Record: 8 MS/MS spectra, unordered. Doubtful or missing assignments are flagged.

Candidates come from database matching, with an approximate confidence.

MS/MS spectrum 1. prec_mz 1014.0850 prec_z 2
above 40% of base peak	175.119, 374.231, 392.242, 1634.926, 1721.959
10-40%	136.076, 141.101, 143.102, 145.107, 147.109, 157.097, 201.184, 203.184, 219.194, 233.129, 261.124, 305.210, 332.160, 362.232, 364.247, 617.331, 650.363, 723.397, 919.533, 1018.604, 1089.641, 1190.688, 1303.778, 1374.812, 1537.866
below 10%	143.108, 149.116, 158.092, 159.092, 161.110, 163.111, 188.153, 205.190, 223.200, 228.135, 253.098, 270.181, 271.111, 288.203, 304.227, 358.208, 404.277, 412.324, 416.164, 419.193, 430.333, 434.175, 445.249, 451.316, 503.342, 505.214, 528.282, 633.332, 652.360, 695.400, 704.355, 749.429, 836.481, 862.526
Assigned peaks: 175.119 = y1 +R, 288.203 = y2 +L, 650.363 = y6, 749.429 = y7 +V, 919.533 = y9 +GL, 1018.604 = y10 +V, 1089.641 = y11 +A, 1190.688 = y12 +T, 1303.778 = y13 +L, 1374.812 = y14 +A, 1537.866 = y15 +Y, 1634.926 = y16 +P, 392.242 = b1 +[iTRAQ8plex]-S, 652.360 = b3 +PY, 723.397 = b4 +A, 836.481 = b5 +L, 158.092 = y1-NH3, 358.208 = y3-NH3, 633.332 = y6-NH3, 364.247 = a1, 695.400 = a4, 157.097 = internal-VG, 228.135 = internal-AVG, 233.129 = internal-PY-CO, 261.124 = internal-PY, 270.181 = internal-VGL, 332.160 = internal-PYA, 617.331 = internal-PYALTA, 136.076 = Y immonium, 305.210 = whole tag
Match: [iTRAQ8plex]-SPYALTAVGLVGAFSLR picked at isotope +1
Confidence: 99%
Modifications: an iTRAQ 8-plex tag on the N-terminus
Chemical formula: C87[13C]7H152N23[15N]O25
Protein match: Uncharacterized protein (PTTT1_LOCUS3118, A0A8J9TDB0)
Species: Phaeodactylum tricornutum
Measured neutral mass: 2026.155 Da (M+1 peak)
Stretches of unproven order: G9-L10, G12-S15

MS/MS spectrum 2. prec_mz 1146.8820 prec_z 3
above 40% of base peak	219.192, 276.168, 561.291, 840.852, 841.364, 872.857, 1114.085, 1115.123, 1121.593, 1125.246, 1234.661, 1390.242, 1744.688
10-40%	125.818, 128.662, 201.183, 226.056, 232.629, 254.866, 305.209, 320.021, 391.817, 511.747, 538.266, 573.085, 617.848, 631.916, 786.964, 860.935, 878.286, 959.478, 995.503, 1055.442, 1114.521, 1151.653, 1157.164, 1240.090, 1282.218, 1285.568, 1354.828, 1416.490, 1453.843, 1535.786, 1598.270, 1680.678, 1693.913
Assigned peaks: 1744.688 = y16, 872.857 = y16²⁺, 1121.593 = b9, 1234.661 = b10 +I, 1693.913 = b14, 840.852 = y16-CH4SO²⁺, 1285.568 = y24-H2O²⁺, 305.209 = whole tag
Match: [iTRAQ8plex]-NFGIGGDGVIFALQPPSESGDGADFDFTM[Oxidation]R picked at isotope +1
Confidence: 60%
Measured neutral mass: 3437.624 Da (M+1 peak)

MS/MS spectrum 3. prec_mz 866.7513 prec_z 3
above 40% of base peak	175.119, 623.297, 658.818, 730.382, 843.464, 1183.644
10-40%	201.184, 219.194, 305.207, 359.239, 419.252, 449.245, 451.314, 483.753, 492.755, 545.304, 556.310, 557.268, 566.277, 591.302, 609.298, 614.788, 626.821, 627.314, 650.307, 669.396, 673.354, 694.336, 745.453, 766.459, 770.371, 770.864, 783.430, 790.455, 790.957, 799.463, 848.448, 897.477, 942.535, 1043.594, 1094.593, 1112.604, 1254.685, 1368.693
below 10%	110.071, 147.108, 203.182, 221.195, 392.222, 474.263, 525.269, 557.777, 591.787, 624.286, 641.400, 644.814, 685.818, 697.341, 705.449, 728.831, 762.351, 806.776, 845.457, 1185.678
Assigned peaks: 175.119 = y1 +R, 359.239 = y3 +AI, 474.263 = y4 +D, 545.304 = y5 +A, 673.354 = y6 +Q, 730.382 = y7 +G, 843.464 = y8 +I, 942.535 = y9 +V, 1043.594 = y10 +T, 419.252 = b1 +[iTRAQ8plex]-N, 556.310 = b2 +H, 669.396 = b3 +I, 783.430 = b4 +N, 392.222 = b4²⁺, 897.477 = b5 +N, 449.245 = b5²⁺, 492.755 = b6²⁺ +S, 566.277 = b7²⁺ +M[Oxidation], 623.297 = b8²⁺ +N, 658.818 = b9²⁺ +A, 694.336 = b10²⁺ +A, 1112.604 = y11-H3PO4, 1183.644 = y12-H3PO4, 1254.685 = y13-H3PO4, 483.753 = b6-H2O²⁺, 557.268 = b7-H2O²⁺, 614.788 = b8-NH3²⁺, 650.307 = b9-NH3²⁺, 685.818 = b10-NH3²⁺, 641.400 = a3, 110.071 = H immonium
Match: [iTRAQ8plex]-NHINNSM[Oxidation]NAAS[Phospho]TVIGQADAIR picked at isotope +1
Confidence: 90%
Other candidates: [iTRAQ8plex]-NHINNSM[Oxidation]NAAST[Phospho]VIGQADAIR picked at isotope +1 - 10%
Modifications: an iTRAQ 8-plex tag on the N-terminus, oxidation on M7 and phosphorylation on S11
Chemical formula: C96[13C]7H174N34[15N]O39PS
Protein match: Golgi SNAP receptor complex member 1 (PTTT1_LOCUS48214, A0A8J9X7V9)
Species: Phaeodactylum tricornutum
Measured neutral mass: 2597.232 Da (M+1 peak)
Stretches of unproven order: A19-I20

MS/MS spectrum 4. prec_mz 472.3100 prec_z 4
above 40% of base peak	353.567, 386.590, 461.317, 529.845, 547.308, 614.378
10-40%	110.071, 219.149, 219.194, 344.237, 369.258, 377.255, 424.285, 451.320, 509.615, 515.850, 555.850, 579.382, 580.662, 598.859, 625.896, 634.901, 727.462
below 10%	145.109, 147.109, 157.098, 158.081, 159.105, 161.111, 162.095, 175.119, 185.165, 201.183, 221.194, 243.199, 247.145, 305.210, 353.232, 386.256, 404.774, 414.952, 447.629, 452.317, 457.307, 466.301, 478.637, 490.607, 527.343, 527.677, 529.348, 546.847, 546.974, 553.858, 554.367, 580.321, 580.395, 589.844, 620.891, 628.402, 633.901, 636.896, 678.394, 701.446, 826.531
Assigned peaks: 451.320 = y1 +K[iTRAQ8plex], 614.378 = y2 +Y, 727.462 = y3 +I, 826.531 = y4 +V, 369.258 = b1²⁺ +[iTRAQ8plex]-K[iTRAQ8plex], 404.774 = b2²⁺ +A, 461.317 = b3²⁺ +L, 529.845 = b4²⁺ +H, 353.567 = b4³⁺, 579.382 = b5²⁺ +V, 386.590 = b5³⁺, 424.285 = b6³⁺ +I, 478.637 = b7³⁺ +Y, 452.317 = b3-H2O²⁺, 110.071 = H immonium, 305.210 = whole tag
Match: [iTRAQ8plex]-K[iTRAQ8plex]ALHVIYK[iTRAQ8plex] picked at isotope +2
Confidence: 99%
Modifications: an iTRAQ 8-plex tag on the N-terminus, an iTRAQ 8-plex tag on K1 and an iTRAQ 8-plex tag on K8
Chemical formula: C68[13C]21H150N21[15N]3O19
Protein match: Ribosomal protein S2 (rps2, A0A6G7IUY6)
Species: Phaeodactylum tricornutum
Measured neutral mass: 1885.211 Da (M+2 peak)
Stretches of unproven order: none

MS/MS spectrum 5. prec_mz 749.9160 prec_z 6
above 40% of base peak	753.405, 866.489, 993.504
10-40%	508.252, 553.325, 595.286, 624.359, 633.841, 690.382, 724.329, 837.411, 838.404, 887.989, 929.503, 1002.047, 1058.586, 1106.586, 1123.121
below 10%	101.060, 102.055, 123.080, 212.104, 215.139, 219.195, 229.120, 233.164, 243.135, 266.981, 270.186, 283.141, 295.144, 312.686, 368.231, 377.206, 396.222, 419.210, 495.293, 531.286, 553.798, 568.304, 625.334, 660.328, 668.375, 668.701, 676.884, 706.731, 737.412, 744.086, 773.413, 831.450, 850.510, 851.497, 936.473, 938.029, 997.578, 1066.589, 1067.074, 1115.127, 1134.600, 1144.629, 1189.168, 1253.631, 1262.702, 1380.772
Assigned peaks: 508.252 = y4, 595.286 = y5 +S, 724.329 = y6 +E, 837.411 = y7 +L, 419.210 = y7²⁺, 936.473 = y8 +V, 993.504 = y9 +G, 1106.586 = y10 +I, 553.798 = y10²⁺, 1253.631 = y11 +F, 553.325 = b2 +[iTRAQ8plex]-TF, 624.359 = b3 +A, 753.405 = b4 +E, 866.489 = b5 +I, 1134.600 = b8 +PNG, 1002.047 = b13²⁺, 1066.589 = b14²⁺ +E, 1123.121 = b15²⁺ +I, 531.286 = y5-CH4SO, 660.328 = y6-CH4SO, 773.413 = y7-CH4SO, 929.503 = y9-CH4SO, 212.104 = internal-PN, 215.139 = internal-EI-CO, 243.135 = internal-EI, 283.141 = internal-PAGG, 295.144 = internal-FF, 396.222 = internal-PAGGL, 495.293 = internal-PAGGLV, 102.055 = E immonium
Match: [iTRAQ8plex]-TFAEIPNGFAAFK[iTRAQ8plex]EIPAGGLVQLLFFIGVLESSVM[Oxidation]R picked at isotope +1
Confidence: 45%
Other candidates: [iTRAQ8plex]-TFAEIPNGFAAFK[iTRAQ8plex]EIPAGGLVQ[Deamidated]LLFFIGVLESSVM[Oxidation]R - 20%
Measured neutral mass: 4493.452 Da (M+1 peak)

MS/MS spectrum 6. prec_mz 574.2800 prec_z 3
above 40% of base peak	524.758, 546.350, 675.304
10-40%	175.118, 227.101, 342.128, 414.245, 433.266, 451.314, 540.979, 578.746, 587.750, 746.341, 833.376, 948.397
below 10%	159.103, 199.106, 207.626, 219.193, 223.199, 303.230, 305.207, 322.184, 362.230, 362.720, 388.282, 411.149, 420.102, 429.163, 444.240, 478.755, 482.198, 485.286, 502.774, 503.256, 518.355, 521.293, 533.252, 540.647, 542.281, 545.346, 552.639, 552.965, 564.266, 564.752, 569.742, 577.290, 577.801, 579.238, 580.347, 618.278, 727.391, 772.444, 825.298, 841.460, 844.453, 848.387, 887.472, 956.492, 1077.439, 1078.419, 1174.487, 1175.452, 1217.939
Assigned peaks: 175.118 = y1 +R, 503.256 = y4 +DNV, 618.278 = y5 +D, 675.304 = y6 +G, 746.341 = y7 +A, 833.376 = y8 +S, 948.397 = y9 +D, 1077.439 = y10 +E, 1174.487 = y11 +P, 587.750 = y11²⁺, 362.230 = b1 +[iTRAQ8plex]-G, 433.266 = b2 +A, 546.350 = b3 +L, 772.444 = b5 +PE, 887.472 = b6 +D, 578.746 = y11-H2O²⁺, 579.238 = y11-NH3²⁺, 956.492 = b7-H2O, 518.355 = a3, 199.106 = internal-PE-CO, 227.101 = internal-PE, 342.128 = internal-PED
Match: [iTRAQ8plex]-GALPEDSAGDDNVR picked at isotope +1
Confidence: 99%
Modifications: an iTRAQ 8-plex tag on the N-terminus
Chemical formula: C63[13C]7H114N21[15N]O28
Measured neutral mass: 1719.818 Da (M+1 peak)
Stretches of unproven order: D11-V13

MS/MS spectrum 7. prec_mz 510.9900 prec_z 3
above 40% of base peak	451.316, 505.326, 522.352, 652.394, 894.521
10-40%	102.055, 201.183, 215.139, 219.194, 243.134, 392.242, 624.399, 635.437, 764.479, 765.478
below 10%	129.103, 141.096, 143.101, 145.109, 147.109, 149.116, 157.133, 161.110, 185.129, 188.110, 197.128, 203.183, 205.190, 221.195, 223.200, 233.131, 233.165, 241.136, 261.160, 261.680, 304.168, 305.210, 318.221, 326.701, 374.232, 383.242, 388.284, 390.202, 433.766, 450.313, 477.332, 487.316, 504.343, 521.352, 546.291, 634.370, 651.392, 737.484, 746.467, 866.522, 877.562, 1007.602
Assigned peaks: 451.316 = y1 +K[iTRAQ8plex], 522.352 = y2 +A, 261.680 = y2²⁺, 635.437 = y3 +I, 318.221 = y3²⁺, 764.479 = y4 +E, 877.562 = y5 +I, 392.242 = b1 +[iTRAQ8plex]-S, 505.326 = b2 +L, 652.394 = b3 +F, 765.478 = b4 +I, 894.521 = b5 +E, 1007.602 = b6 +I, 504.343 = y2-H2O, 746.467 = y4-H2O, 374.232 = y4-NH3²⁺, 487.316 = b2-H2O, 477.332 = a2, 624.399 = a3, 737.484 = a4, 866.522 = a5, 157.133 = internal-IA-CO, 185.129 = internal-IA, 215.139 = internal-IE-CO, 233.165 = internal-LF-CO, 243.134 = internal-IE, 261.160 = internal-LF, 390.202 = internal-FIE, 102.055 = E immonium, 305.210 = whole tag
Match: [iTRAQ8plex]-SLFIEIAK[iTRAQ8plex] picked at isotope +2
Confidence: 99%
Modifications: an iTRAQ 8-plex tag on the N-terminus and an iTRAQ 8-plex tag on K8
Chemical formula: C58[13C]14H121N15[15N]2O18
Protein match: Uncharacterized protein (Rab5a, B7FSB0)
Species: Phaeodactylum tricornutum
Measured neutral mass: 1529.948 Da (M+2 peak)
Stretches of unproven order: none

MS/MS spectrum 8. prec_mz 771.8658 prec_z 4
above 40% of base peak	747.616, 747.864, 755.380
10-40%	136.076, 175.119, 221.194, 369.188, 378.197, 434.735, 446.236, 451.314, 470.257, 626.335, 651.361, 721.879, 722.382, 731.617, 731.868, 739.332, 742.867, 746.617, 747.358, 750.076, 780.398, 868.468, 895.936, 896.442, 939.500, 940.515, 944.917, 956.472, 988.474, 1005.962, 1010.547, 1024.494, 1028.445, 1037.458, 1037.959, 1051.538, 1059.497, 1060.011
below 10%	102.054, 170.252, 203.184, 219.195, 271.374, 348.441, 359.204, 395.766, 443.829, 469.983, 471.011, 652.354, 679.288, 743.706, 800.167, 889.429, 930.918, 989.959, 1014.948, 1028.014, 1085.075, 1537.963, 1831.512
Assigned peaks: 175.119 = y1 +R, 359.204 = y3 +PS, 446.236 = y4 +S, 1037.458 = y18²⁺, 739.332 = y20³⁺ +AA, 626.335 = b3 +[iTRAQ8plex]-GYT, 755.380 = b4 +E, 868.468 = b5 +I, 939.500 = b6 +A, 1010.547 = b7 +A, 731.868 = y13-H3PO4²⁺, 780.398 = y14-H3PO4²⁺, 988.474 = y18-H3PO4²⁺, 1028.445 = y18-H2O²⁺, 1059.497 = y20-H3PO4²⁺, 102.054 = E immonium, 136.076 = Y immonium, 1037.959 = y18²⁺ M+1
Match: [iTRAQ8plex]-GYTEIAAGETEPLRETS[Phospho]TSM[Oxidation]ISPSR picked at isotope +1
Confidence: 30%
Other candidates: [iTRAQ8plex]-GYTEIAAGETEPLRETSTS[Phospho]M[Oxidation]ISPSR picked at isotope +1 - 25%; [iTRAQ8plex]-GYTEIAAGETEPLRETST[Phospho]SM[Oxidation]ISPSR picked at isotope +1 - 15%; [iTRAQ8plex]-GYTEIAAGETEPLRET[Phospho]STSM[Oxidation]ISPSR picked at isotope +1 - 10%
Protein match: Glucosylceramidase (PHATRDRAFT_54536, B7G0E9)
Species: Phaeodactylum tricornutum
Measured neutral mass: 3083.434 Da (M+1 peak)

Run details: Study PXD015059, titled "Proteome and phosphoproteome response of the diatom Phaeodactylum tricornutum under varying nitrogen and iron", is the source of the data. The sample was taken from Phaeodactylum tricornutum. The proteins underwent trypsin digestion. The instrument in this experiment was LTQ Orbitrap Velos.